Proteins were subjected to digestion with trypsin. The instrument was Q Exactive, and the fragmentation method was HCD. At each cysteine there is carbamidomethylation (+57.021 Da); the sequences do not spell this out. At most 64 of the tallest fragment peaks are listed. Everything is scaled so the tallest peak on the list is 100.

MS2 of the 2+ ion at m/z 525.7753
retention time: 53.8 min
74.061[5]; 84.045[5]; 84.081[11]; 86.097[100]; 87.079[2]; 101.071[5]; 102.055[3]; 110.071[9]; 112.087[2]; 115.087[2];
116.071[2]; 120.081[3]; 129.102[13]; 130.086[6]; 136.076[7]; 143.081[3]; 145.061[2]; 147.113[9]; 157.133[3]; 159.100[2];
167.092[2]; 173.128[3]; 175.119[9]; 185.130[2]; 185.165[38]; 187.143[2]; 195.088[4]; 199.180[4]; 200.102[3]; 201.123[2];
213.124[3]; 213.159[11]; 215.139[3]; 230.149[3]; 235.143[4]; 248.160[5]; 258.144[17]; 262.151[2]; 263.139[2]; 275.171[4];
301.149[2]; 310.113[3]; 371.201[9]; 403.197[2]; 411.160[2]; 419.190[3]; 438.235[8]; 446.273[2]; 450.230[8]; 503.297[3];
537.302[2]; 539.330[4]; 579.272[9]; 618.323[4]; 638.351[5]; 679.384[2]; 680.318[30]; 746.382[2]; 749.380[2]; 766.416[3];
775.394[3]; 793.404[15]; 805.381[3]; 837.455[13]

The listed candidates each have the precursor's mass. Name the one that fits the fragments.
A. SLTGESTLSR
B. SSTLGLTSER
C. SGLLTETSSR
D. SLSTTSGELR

C, sequence SGLLTETSSR.

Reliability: very high, 99%
Marked peaks: immonium T = 74.061, immonium E-H2O = 84.045, immonium L/I = 86.097, immonium E = 102.055, immonium R-NH3 = 112.087, b2 = 145.061, y1 = 175.119, internal LT-CO = 187.143, internal LT = 215.139, a3 = 230.149, b3 = 258.144, y2 = 262.151, y4 = 450.230, y5 = 579.272, y6 = 680.318, y7-H2O = 775.394, y7 = 793.404
Probable second peptide in the scan: VIAQTVYGAK (2+), giving y1 = 147.113, b2 = 213.159, y3 = 275.171, y4 = 438.235, y5 = 537.302, y6 = 638.351